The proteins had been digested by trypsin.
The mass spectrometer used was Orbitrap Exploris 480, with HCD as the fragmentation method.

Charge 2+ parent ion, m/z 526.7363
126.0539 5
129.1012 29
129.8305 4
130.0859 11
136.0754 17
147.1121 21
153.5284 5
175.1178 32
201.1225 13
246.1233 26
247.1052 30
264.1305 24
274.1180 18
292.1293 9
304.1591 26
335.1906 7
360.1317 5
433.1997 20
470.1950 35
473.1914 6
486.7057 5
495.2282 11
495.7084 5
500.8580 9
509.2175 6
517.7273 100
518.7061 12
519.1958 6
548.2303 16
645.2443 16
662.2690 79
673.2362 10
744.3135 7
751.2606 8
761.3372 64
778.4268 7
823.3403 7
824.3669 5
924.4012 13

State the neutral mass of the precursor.
A neutral mass of 1051.458 Da follows from (m/z − 1.00728) × 2.

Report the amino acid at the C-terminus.
R, that is, arginine.

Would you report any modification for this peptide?
No, none.

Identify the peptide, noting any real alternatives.
  QYVNDEER 99%

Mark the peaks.
y1+ at 175.1178 | y2+ at 304.1591 | y3+ at 433.1997 | y4+ at 548.2303 | y5+ at 662.2690 | y6+ at 761.3372 | y7+ at 924.4012 | b2+ at 292.1293 | y5-NH3+ at 645.2443 | y6-NH3+ at 744.3135 | b2-H2O+ at 274.1180 | a2+ at 264.1305 | parent-H2O++ at 517.7273 | immonium Y at 136.0754

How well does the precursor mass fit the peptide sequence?
The error is +0.9 ppm relative to the theoretical m/z of 526.7358.

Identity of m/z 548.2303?
At m/z 548.2303: y4+, corresponding to the last 4 residues (DEER), charge 1+.

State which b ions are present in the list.
b2.

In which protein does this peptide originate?
Deoxyhypusine hydroxylase (dohh-1, Q17949), residues 265 to 272.